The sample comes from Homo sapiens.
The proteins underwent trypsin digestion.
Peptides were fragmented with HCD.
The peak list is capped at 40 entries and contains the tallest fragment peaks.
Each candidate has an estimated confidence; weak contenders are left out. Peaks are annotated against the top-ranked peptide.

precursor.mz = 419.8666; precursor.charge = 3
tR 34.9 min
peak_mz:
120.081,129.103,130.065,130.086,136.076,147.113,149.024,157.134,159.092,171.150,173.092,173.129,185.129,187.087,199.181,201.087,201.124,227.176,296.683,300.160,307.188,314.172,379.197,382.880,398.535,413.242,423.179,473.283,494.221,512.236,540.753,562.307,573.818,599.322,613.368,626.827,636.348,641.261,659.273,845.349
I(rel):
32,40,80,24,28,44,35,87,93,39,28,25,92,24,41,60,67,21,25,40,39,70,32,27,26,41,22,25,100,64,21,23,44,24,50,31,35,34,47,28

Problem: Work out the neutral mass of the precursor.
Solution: From (m/z − 1.00728) × 3 we get 1256.578 Da.

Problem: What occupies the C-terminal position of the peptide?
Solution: That is lysine (K).

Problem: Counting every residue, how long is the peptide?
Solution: The peptide is 10 residues long.

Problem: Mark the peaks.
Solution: y1 147.113, y4 512.236, y5 659.273, y6 845.349, y6^2+ 423.179, b2 185.129, b3 314.172, b4 413.242, b5 599.322, y1-H2O 129.103, y1-NH3 130.086, y3-H2O 379.197, y4-H2O 494.221, y5-H2O 641.261, a2 157.134, parent-CH4SO^3+ 398.535, int AE-CO 173.092, int AE 201.087, immonium Y 136.076, immonium W 159.092

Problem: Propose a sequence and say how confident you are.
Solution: {"LAEVWM(+15.99)DSYK": "confident, 99%"}

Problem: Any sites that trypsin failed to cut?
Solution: Zero.

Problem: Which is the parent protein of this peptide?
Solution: Polypeptide N-acetylgalactosaminyltransferase 6 (GALNT6, Q8NCL4), residues 431 to 440.

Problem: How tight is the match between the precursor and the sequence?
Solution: The calculated value is m/z 419.8655, and the resulting error is +2.6 ppm.

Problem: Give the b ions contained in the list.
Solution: b2, b3, b4 and b5.